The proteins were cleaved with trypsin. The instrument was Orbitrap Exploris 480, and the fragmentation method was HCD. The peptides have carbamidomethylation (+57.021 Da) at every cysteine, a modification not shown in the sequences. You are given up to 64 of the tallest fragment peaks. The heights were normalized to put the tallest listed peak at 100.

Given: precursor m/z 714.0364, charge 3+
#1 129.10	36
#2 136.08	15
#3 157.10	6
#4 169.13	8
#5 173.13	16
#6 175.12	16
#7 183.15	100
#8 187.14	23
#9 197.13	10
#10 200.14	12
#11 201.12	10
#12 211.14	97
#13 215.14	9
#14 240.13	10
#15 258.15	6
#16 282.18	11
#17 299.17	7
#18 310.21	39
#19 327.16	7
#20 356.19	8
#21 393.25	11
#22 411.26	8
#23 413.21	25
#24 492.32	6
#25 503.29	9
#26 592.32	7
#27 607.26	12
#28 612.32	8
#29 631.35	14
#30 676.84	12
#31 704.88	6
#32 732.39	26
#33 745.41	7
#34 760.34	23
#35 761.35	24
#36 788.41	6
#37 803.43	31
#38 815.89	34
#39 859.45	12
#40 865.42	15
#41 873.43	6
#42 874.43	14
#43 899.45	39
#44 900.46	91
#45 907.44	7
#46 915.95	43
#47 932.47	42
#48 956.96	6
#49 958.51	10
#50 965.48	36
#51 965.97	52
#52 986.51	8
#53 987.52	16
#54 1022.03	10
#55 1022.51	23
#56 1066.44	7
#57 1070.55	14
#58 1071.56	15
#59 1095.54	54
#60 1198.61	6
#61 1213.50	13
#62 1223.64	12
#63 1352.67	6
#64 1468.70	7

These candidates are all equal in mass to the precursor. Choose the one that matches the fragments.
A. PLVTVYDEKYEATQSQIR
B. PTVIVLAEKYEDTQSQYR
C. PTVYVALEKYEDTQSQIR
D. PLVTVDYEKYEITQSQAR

A (PLVTVYDEKYEATQSQIR). Matching b and y ions: 20 for A, 5 for B, 5 for C and 17 for D.

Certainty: 0.99
Fragment assignments: immonium Y = 136.08; internal-VT-CO = 173.13; y1 = 175.12; a2 = 183.15; internal-VT = 201.12; b2 = 211.14; internal-EK-H2O = 240.13; internal-EK = 258.15; b3 = 310.21; b4-H2O = 393.25; b4 = 411.26; b5-H2O = 492.32; y4 = 503.29; y10++ = 612.32; y5 = 631.35; y11++ = 676.84; y6 = 732.39; b7 = 788.41; y7 = 803.43; y13++ = 815.89; y14++ = 865.42; b8-H2O = 899.45; y15-NH3++ = 907.44; y15++ = 915.95; y8 = 932.47; y16-NH3++ = 956.96; y16++ = 965.48; y16++ iso1 = 965.97; y17++ = 1022.03; precursor++ = 1070.55; y9 = 1095.54; y10 = 1223.64; y11 = 1352.67